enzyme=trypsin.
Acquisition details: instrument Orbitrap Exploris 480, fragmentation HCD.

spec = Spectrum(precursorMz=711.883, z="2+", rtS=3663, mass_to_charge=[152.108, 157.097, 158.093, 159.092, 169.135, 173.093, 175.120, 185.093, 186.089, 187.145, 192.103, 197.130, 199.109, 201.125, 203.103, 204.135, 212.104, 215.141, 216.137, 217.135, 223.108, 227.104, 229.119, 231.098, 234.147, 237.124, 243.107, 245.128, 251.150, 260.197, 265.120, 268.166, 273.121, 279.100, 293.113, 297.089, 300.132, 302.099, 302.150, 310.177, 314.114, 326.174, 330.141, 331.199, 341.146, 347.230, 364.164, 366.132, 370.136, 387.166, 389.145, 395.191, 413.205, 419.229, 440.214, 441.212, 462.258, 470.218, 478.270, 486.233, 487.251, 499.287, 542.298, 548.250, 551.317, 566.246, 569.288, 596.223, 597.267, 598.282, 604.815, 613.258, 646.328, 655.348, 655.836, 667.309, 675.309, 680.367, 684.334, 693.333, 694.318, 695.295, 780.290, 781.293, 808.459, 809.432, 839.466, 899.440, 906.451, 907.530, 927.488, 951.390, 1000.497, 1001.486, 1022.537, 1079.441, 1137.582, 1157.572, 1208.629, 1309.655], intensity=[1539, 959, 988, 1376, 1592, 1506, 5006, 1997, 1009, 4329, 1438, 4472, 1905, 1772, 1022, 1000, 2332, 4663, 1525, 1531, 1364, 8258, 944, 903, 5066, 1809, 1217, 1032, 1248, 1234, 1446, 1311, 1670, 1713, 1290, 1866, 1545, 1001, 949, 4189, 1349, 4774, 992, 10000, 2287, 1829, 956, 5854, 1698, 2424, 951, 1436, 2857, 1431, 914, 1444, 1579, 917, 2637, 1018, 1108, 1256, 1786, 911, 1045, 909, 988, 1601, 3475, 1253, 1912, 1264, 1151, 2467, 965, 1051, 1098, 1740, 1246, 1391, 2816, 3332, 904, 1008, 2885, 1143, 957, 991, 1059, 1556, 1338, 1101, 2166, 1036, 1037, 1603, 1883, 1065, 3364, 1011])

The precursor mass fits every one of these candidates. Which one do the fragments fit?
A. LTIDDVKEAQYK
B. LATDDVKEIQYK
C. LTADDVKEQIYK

Candidate C, LTADDVKEQIYK. b and y ions matched to peaks: 6 for A, 10 for B and 14 for C.

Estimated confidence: very high
Peak annotations: {"187.145": "a2", "197.130": "b2-H2O", "215.141": "b2", "268.166": "b3-H2O", "302.099": "ADD internal", "310.177": "y2", "499.287": "KEQI internal", "551.317": "y4", "569.288": "y9²⁺", "604.815": "y10²⁺", "646.328": "y11-H2O²⁺", "655.348": "y11²⁺", "680.367": "y5", "808.459": "y6", "907.530": "y7", "1000.497": "b9", "1022.537": "y8", "1137.582": "y9", "1208.629": "y10", "1309.655": "y11"}